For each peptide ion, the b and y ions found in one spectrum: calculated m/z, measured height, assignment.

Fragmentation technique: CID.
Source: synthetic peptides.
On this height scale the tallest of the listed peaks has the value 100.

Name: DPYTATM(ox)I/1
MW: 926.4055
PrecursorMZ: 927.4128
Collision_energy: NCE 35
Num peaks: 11
279.137 3 y2
376.150 4 b3
380.185 16 y3
451.222 10 y4
477.198 14 b4
548.235 20 b5
552.270 30 y5
649.283 66 b6
715.333 15 y6
796.318 100 b7
812.386 11 y7

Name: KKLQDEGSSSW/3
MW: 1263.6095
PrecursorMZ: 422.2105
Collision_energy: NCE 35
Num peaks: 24
129.102 1 b2 2+
205.097 16 y1
249.674 1 b4 2+
257.197 1 b2
292.129 2 y2
307.187 1 b5 2+
370.281 1 b3
371.708 1 b6 2+
379.161 1 y3
400.219 1 b7 2+
443.735 1 b8 2+
466.193 1 y4
487.251 7 b9 2+
498.340 1 b4
530.767 100 b10 2+
568.765 1 y10 2+
613.367 1 b5
652.257 1 y6
742.409 1 b6
767.284 1 y7
799.431 1 b7
886.463 1 b8
895.343 1 y8
973.495 1 b9

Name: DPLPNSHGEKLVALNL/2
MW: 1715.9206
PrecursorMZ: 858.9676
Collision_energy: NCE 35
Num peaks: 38
246.145 1 y2
326.171 5 b3
359.229 3 y3
423.224 1 b4
430.266 4 y4
450.282 1 y8 2+
474.215 1 b9 2+
529.334 2 y5
537.267 2 b5
538.262 2 b10 2+
547.322 1 y10 2+
594.804 4 b11 2+
624.299 1 b6
642.419 3 y6
644.338 10 b12 2+
647.859 1 y12 2+
679.857 17 b13 2+
696.386 32 y13 2+
736.399 53 b14 2+
752.928 9 y14 2+
761.358 7 b7
770.513 7 y7
793.420 59 b15 2+
801.454 100 y15 2+
818.379 5 b8
899.556 2 y8
947.422 7 b9
956.578 7 y9
1075.517 6 b10
1093.636 3 y10
1180.668 2 y11
1188.601 4 b11
1287.669 19 b12
1294.711 1 y12
1358.706 8 b13
1391.764 7 y13
1471.790 2 b14
1504.848 1 y14

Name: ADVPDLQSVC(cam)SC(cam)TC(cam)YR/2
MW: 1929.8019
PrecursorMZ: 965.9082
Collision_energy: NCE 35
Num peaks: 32
286.140 1 b3
338.182 1 y2
383.193 1 b4
498.213 4 y3
498.219 4 b5
553.215 1 y8 2+
599.261 5 y4
611.304 3 b6
660.760 1 y10 2+
717.302 1 y11 2+
739.362 6 b7
759.291 5 y5
823.342 100 y13 2+
826.394 3 b8
846.323 12 y6
872.876 15 y14 2+
925.463 11 b9
930.390 1 y15 2+
1006.354 39 y7
1085.493 4 b10
1105.422 9 y8
1172.525 2 b11
1192.454 32 y9
1320.513 15 y10
1332.556 2 b12
1433.597 6 y11
1433.604 6 b13
1548.624 1 y12
1593.634 1 b14
1645.677 3 y13
1744.745 1 y14
1756.698 2 b15

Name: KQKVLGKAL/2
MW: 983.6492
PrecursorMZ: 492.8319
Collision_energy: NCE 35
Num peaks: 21
203.139 8 y2
257.161 7 b2
299.208 4 b5 2+
300.708 1 y6 2+
327.719 1 b6 2+
331.234 5 y3
364.755 1 y7 2+
385.256 4 b3
388.255 17 y4
391.766 79 b7 2+
427.285 73 b8 2+
428.784 11 y8 2+
484.324 100 b4
501.340 9 y5
597.408 16 b5
600.408 15 y6
654.430 14 b6
728.503 34 y7
782.525 16 b7
853.562 1 b8
856.561 26 y8

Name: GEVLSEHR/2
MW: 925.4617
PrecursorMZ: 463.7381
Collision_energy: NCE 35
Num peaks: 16
175.119 28 y1
187.071 28 b2
286.140 50 b3
312.178 33 y2
321.172 21 y5 2+
370.706 100 y6 2+
399.224 18 b4
435.227 24 y7 2+
441.220 90 y3
486.256 6 b5
528.253 100 y4
615.298 7 b6
641.337 76 y5
740.405 29 y6
752.357 18 b7
869.448 1 y7

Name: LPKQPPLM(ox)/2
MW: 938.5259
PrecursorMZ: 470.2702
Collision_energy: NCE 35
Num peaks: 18
166.053 6 y1
211.144 4 b2
234.152 1 b4 2+
279.137 1 y2
282.679 1 b5 2+
331.205 1 b6 2+
339.239 5 b3
365.202 1 y6 2+
376.190 6 y3
387.747 2 b7 2+
413.728 100 y7 2+
473.243 1 y4
564.350 3 b5
601.301 3 y5
661.403 1 b6
729.396 12 y6
774.487 11 b7
826.449 8 y7